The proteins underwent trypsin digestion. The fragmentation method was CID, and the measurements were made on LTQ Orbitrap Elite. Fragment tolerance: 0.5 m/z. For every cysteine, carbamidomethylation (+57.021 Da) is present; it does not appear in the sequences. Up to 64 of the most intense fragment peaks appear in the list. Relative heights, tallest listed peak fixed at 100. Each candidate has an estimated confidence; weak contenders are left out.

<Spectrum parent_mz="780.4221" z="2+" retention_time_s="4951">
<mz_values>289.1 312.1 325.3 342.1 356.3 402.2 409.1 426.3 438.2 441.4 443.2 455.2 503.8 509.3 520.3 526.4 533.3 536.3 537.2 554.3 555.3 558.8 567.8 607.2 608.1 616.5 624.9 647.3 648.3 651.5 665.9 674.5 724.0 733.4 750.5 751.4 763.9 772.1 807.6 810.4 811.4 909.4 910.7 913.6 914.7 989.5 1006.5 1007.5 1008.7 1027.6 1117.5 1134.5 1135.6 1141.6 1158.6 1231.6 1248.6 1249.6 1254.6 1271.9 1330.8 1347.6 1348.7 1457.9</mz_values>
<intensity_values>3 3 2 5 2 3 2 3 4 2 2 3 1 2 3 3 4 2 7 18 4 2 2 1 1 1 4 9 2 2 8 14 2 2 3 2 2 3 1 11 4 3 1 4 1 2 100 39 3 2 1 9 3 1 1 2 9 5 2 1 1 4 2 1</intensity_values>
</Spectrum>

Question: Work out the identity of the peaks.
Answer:
  289.1 y2
  402.2 y3
  533.3 y4
  647.3 y5
  810.4 y6
  909.4 y7
  455.2 y7^2+
  1006.5 y8
  1134.5 y9
  1248.6 y10
  624.9 y10^2+
  1347.6 y11
  674.5 y11^2+
  724.0 y12^2+
  312.1 b3
  426.3 b4
  554.3 b5
  750.5 b7
  913.6 b8
  989.5 y8-17
  536.3 b5-18
  537.2 b5-17
  733.4 b7-17
  526.4 a5
  555.3 b5 isotope
  648.3 y5 isotope
  751.4 b7 isotope
  811.4 y6 isotope
  914.7 b8 isotope
  1007.5 y8 isotope
  1135.6 y9 isotope
  1249.6 y10 isotope
  1348.7 y11 isotope

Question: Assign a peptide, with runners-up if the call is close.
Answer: IVVNQPVYNMLNR
Assignment confidence: 99%
Runners-up: none close

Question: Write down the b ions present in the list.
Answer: b3, b4, b5, b7 and b8.

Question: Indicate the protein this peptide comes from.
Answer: Voltage-dependent potassium channel beta subunit (HNR31_002910, A0A7W0BZZ3), residues 173 to 185.

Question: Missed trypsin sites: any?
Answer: Count: 0.